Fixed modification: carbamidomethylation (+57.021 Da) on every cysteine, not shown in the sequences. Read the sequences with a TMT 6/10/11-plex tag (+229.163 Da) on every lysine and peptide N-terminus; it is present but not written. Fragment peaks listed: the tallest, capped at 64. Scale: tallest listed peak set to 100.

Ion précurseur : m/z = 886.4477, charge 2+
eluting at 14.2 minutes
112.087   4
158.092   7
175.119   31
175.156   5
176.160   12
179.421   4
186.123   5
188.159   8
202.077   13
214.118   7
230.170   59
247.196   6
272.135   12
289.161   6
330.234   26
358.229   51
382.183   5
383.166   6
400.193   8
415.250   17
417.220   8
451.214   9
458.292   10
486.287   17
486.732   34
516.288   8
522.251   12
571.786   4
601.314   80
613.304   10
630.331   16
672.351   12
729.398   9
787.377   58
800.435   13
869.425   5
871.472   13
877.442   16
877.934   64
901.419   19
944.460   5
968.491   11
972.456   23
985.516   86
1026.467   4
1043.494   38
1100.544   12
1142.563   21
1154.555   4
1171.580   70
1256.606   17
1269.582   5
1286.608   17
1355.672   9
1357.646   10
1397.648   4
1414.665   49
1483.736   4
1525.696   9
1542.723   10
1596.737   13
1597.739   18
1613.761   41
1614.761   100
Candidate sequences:
#1 QGADADNAAVNVQNR | firm, 99%
Modified residues: only the fixed ones
Theoretical neutral mass: 1770.8812 Da
Share of listed intensity explained: 76%
Cleavages seen: 14 of 14
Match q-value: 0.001
Precursor neutral mass: 1770.881 Da
Annotated peaks: {"y1": 175.119, "y2": 289.161, "y3": 417.220, "y4": 516.288, "y5": 630.331, "y6": 729.398, "y7": 800.435, "y8": 871.472, "y9": 985.516, "y10": 1100.544, "y11": 1171.580, "y12": 1286.608, "y13": 1357.646, "y14": 1414.665, "b1": 358.229, "b2": 415.250, "b3": 486.287, "b4": 601.314, "b5": 672.351, "b6": 787.377, "b7": 901.419, "b8": 972.456, "b9": 1043.494, "b10": 1142.563, "b11": 1256.606, "b12": 1355.672, "b13": 1483.736, "y1-NH3": 158.092, "y2-NH3": 272.135, "y3-NH3": 400.193, "y5-NH3": 613.304, "y9-NH3": 968.491, "y11-NH3": 1154.555, "y12-NH3": 1269.582, "y14-NH3": 1397.648, "b9-NH3": 1026.467, "a1": 330.234, "a3": 458.292, "a8": 944.460, "p-H2O++": 877.442, "p-NH3++": 877.934, "internal VN-CO": 186.123, "internal VN": 214.118, "R-NH3 immonium": 112.087, "intact tag": 230.170}

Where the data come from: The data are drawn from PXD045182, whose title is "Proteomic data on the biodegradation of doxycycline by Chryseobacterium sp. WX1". Organism of origin: Chryseobacterium sp. P567. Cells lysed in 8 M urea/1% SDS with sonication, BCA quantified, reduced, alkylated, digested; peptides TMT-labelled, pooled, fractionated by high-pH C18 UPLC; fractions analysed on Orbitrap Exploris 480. Sample details: strain: WX1; material: cells; time: 24 h; medium: doxycycline degradation medium. Proteolysis was carried out with trypsin. Instrument: Orbitrap Exploris 480, HCD.